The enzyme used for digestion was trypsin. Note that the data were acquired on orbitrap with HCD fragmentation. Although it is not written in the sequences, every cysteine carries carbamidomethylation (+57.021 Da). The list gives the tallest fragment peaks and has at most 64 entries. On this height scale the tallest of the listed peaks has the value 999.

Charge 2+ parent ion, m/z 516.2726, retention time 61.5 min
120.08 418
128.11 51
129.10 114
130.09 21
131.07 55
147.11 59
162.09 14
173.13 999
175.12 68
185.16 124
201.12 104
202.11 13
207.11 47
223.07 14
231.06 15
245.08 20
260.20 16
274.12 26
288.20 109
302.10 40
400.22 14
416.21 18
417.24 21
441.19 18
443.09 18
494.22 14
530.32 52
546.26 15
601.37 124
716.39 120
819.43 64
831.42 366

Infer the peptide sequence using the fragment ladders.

With m/z 516.2726 and charge 2+, the precursor has a neutral mass of 1030.531 Da.

y ladder as read from the C-terminus, with water plus a proton (19.018) as the base:
y1 175.12: +156.10 = R
y2 288.20: +113.08 = L/I
y3 417.24: +129.04 = E
y4 530.32: +113.08 = L/I
y5 601.37: +71.05 = A
y6 716.39: +115.02 = D
y7 831.42: +115.03 = D
End of the y ladder to MH+: 200.12 = perhaps L/I + S, or T + V (order unknown)

What the steps support is <200.12>DDALELR; they leave the rest open. I and L are not distinguished.

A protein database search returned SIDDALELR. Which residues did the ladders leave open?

200.12 = SI (calculated 200.116)
Its calculated mass is 1030.529 Da, and the precursor gives 1030.531.

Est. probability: 99%
Annotated peaks: a2 = 173.13, y1 = 175.12, b2 = 201.12, int DD = 231.06, y2 = 288.20, int DDA = 302.10, y3-NH3 = 400.22, y7 2+ = 416.21, y3 = 417.24, y4 = 530.32, y5 = 601.37, y6 = 716.39, y7 = 831.42